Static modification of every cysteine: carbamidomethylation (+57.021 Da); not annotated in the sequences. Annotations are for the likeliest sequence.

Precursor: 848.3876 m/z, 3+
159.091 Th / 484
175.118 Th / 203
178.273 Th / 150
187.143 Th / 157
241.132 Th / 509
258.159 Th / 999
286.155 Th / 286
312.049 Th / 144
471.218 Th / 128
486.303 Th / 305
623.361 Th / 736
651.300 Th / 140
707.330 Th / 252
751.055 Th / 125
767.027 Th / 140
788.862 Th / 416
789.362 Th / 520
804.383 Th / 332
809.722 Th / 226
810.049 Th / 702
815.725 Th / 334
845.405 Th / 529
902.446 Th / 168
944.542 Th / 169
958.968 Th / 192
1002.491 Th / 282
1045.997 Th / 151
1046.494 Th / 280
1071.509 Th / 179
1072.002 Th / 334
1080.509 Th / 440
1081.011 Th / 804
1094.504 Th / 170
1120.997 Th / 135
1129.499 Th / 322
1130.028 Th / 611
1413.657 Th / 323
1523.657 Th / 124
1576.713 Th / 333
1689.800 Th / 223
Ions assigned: 175.118 (y1), 486.303 (y4), 623.361 (y5), 1413.657 (y12), 707.330 (y12 2+), 1576.713 (y13), 788.862 (y13 2+), 1689.800 (y14), 845.405 (y14 2+), 958.968 (y16 2+), 1002.491 (y17 2+), 1045.997 (y18 2+), 1129.499 (y19 2+), 286.155 (b2), 1080.509 (y19-H3PO4 2+), 258.159 (a2), 815.725 (prec-H3PO4 3+), 159.091 (immonium W), 789.362 (y13 2+ isotope), 1046.494 (y18 2+ isotope), 1081.011 (y19-H3PO4 2+ isotope)
Proposed peptides:
#1 WVS[+79.9663]SSNILYTDSDKEDHPTLR (likely, 70%)
#2 WVSS[+79.9663]SNILYTDSDKEDHPTLR (unlikely, 20%)
#3 WVSSS[+79.9663]NILYTDSDKEDHPTLR (unlikely, 5%)
The site of the modification is ambiguous.
Measured neutral mass: 2542.141 Da

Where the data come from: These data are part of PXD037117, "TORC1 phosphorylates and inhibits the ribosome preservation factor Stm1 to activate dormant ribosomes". Species listed for the study: Saccharomyces cerevisiae and Homo sapiens. Instrument: Orbitrap Fusion Lumos.